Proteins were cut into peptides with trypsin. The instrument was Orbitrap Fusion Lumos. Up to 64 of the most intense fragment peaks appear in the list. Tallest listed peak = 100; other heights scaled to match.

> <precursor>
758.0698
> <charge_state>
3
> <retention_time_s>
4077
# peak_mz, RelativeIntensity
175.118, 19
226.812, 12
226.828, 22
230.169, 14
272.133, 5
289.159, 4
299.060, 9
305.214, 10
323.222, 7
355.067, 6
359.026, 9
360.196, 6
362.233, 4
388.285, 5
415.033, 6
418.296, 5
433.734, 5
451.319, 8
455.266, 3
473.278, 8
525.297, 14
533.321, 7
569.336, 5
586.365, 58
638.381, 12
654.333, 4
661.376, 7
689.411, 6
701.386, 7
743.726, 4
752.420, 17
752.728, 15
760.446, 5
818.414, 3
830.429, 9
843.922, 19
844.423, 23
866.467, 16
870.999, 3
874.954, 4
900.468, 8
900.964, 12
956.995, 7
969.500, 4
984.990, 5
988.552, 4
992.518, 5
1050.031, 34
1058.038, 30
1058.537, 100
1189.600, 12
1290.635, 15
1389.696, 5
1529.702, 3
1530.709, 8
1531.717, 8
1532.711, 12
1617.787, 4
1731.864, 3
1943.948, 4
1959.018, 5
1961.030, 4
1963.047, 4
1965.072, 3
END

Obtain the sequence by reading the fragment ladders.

The precursor ion at m/z 758.0698 carries charge 3+, so its neutral mass is 2271.188 Da.

y series | from C-terminus | start H2O + H+ (19.018):
y1 175.118: +156.100 = R
y2 289.159: +114.041 = N
y3 360.196: +71.037 = A
y4 473.278: +113.082 = L/I
y5 586.365: +113.087 = L/I
y6 701.386: +115.021 = D
y7 830.429: +129.043 = E
The whole peptide (MH+) lies 1441.77 above the last y ion, matching a gap (residues unknown)

The b series is read from the N-terminus and starts from a proton (1.007):
b1 362.233: +361.226 = G with the terminal +304.21
b2 525.297: +163.064 = Y
b3 638.381: +113.084 = L/I
b4 752.420: +114.039 = N
b5 866.467: +114.047 = N

From b 866.467, y 830.429 and the neutral mass: 576.31 = a gap (residues unknown)

These singly charged ions give only part of the sequence: (tmtpro)-GYLNN(576.31 Da)EDLLANR. L = Leu or Ile.

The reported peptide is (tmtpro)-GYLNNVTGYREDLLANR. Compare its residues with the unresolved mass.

576.31 = VTGYR (calculated 576.302)
Its calculated mass is 2271.193 Da, and the precursor gives 2271.188.

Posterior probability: 0.99
Peaks accounted for: y1 = 175.118; y2-NH3 = 272.133; y2 = 289.159; intact tag = 305.214; y3 = 360.196; b1 = 362.233; y4-H2O = 455.266; y4 = 473.278; b2 = 525.297; y5-NH3 = 569.336; y5 = 586.365; b3 = 638.381; y11++ = 654.333; y6 = 701.386; b4 = 752.420; y7 = 830.429; b12++ = 843.922; b12++ 13C = 844.423; b5 = 866.467; b13++ = 900.468; b13++ 13C = 900.964; b14++ = 956.995; y8-NH3 = 969.500; b15++ = 992.518; y10-NH3 = 1189.600; y11-NH3 = 1290.635; y12-NH3 = 1389.696; y14-NH3 = 1617.787